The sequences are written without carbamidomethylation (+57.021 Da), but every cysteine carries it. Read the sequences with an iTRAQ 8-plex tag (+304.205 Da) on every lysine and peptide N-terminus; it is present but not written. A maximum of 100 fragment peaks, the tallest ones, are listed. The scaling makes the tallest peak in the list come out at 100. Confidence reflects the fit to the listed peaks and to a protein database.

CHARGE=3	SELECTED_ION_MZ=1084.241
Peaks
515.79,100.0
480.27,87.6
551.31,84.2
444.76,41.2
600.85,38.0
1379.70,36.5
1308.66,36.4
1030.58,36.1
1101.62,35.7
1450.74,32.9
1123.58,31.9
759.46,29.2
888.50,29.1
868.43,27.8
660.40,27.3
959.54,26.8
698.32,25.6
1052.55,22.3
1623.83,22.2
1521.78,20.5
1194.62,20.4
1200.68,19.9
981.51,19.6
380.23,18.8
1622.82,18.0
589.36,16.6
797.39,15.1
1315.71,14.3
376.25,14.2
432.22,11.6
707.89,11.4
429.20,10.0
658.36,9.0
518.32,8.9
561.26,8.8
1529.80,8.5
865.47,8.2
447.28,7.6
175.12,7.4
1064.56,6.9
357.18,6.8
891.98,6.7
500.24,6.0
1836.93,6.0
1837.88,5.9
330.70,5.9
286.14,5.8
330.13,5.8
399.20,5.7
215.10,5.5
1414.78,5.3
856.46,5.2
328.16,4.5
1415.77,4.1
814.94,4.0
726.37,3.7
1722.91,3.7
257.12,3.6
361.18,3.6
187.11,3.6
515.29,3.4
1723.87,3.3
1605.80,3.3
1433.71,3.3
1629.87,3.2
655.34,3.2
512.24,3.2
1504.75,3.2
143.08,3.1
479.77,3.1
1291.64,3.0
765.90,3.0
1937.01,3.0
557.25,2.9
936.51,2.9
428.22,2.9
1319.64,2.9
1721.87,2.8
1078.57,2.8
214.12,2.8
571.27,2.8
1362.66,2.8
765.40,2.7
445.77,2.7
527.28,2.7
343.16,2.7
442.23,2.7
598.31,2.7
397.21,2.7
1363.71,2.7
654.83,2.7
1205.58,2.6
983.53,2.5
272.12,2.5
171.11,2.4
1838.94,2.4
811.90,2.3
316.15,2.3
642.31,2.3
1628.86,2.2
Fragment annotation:
ion	m/z
int. AA	143.08
int. AV	171.11
y1	175.12
int. VD-CO	187.11
int. AAA	214.12
int. VD	215.10
int. AAN	257.12
y5-H2O 2+	272.12
int. AVD	286.14
int. DVT	316.15
int. AAAN	328.16
int. DVD	330.13
int. EAAA	343.16
int. AAVD	357.18
y3	361.18
b1	376.25
y7 2+	399.20
int. VDVD	429.20
y4	432.22
b2	447.28
b3	518.32
y5	561.26
b4	589.36
y13 2+	654.83
b5	660.40
y6	698.32
b6	759.46
y7	797.39
y17 2+	811.90
y8	868.43
b7	888.50
b8	959.54
y9	981.51
b9	1030.58
y10	1052.55
precursor-NH3 3+	1078.57
b10	1101.62
y11	1123.58
y12	1194.62
b11	1200.68
y13-NH3	1291.64
y13	1308.66
b12	1315.71
y14-NH3	1362.66
y14	1379.70
b13	1414.78
y15-NH3	1433.71
y15	1450.74
y16-NH3	1504.75
y16	1521.78
b14	1529.80
y17-NH3	1605.80
y17	1622.82
y17 13C	1623.83
b15	1628.86
b15 13C	1629.87
y18	1721.87
y19	1836.93
Best match: AAAAAVEAAAVDVDVTAAANAAALAVHEAADR, probability 0.99
Modifications: only the fixed ones
Molecular formula: C131[13C]7H228N41[15N]O48
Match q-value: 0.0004
Organism: Phaeodactylum tricornutum

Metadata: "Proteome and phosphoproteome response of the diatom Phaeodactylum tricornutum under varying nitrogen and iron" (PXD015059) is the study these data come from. The sample was taken from Phaeodactylum tricornutum. Sample conditions: material: cells. The protease used was trypsin. Spectra were acquired on LTQ Orbitrap Velos.